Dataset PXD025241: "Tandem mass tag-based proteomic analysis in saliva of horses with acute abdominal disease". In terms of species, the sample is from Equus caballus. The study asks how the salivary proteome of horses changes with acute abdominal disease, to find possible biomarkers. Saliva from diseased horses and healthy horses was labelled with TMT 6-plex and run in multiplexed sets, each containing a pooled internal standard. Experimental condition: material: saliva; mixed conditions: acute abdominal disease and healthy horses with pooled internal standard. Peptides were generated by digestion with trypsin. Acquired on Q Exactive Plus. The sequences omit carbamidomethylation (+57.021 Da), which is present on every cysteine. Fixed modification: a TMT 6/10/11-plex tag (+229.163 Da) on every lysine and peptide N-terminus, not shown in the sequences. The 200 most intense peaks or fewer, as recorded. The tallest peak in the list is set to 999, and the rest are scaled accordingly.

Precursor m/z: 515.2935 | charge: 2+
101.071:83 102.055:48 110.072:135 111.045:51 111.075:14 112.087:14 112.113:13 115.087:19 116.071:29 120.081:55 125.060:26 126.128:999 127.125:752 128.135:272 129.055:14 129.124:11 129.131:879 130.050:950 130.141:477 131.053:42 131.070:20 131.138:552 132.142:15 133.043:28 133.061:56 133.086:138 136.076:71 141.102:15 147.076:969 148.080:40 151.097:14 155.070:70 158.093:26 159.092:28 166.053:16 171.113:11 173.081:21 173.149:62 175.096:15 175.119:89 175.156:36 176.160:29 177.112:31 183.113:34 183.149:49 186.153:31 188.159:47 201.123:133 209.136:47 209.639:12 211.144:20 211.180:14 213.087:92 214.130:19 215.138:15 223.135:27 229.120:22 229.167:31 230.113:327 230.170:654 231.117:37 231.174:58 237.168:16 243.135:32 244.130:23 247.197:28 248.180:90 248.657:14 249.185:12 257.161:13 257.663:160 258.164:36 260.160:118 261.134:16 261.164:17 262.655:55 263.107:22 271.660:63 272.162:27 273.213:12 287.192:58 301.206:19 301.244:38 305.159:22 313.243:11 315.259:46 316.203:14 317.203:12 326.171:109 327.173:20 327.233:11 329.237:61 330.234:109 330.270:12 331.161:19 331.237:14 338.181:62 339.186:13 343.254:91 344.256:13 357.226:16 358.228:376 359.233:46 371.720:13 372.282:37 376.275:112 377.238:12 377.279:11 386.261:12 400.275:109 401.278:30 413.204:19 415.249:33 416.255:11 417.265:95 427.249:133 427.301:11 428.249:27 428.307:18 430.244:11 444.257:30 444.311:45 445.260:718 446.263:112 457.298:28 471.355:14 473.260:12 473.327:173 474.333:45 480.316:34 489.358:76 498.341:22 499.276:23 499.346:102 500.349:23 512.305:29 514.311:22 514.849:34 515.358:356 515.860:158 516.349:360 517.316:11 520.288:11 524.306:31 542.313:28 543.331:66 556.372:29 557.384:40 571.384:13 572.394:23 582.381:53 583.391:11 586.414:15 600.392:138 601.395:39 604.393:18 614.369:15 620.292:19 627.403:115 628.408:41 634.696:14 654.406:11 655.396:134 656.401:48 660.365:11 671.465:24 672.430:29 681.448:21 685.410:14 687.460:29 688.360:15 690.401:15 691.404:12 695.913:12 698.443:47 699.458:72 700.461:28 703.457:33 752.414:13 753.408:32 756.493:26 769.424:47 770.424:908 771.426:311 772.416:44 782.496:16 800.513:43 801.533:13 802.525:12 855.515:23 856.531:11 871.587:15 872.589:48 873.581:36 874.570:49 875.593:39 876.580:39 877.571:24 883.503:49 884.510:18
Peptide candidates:
1) QSPIDLQ (98%)
Modifications: only the fixed ones
Formula: C42[13C]4H77N10[15N]O15
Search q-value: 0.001
Protein match: Carbonic anhydrase (CA6, B7X749)
Position in protein: 45-51
Measured neutral mass: 1028.572 Da
Residues the ladder does not order: none
What each peak is:
147.076,y1
260.160,y2
358.228,b1
445.260,b2
542.313,b3
655.396,b4
770.424,b5
883.503,b6
243.135,y2-NH3
427.249,b2-H2O
524.306,b3-H2O
752.414,b5-H2O
330.234,a1
417.265,a2
627.403,a4
855.515,a6
183.149,PI-CO internal
201.123,ID-CO internal
211.144,PI internal
229.120,ID internal
326.171,PID internal
413.204,SPID internal
101.071,Imm-Q
230.170,intact tag
126.128,reporter ion
127.125,reporter ion
128.135,reporter ion
129.131,reporter ion
130.141,reporter ion
131.138,reporter ion
132.142,reporter ion 13C
148.080,y1 13C
231.174,intact tag 13C
261.164,y2 13C
327.173,PID internal 13C
331.237,a1 13C
359.233,b1 13C
428.249,b2-H2O 13C
446.263,b2 13C
628.408,a4 13C
656.401,b4 13C
771.426,b5 13C
884.510,b6 13C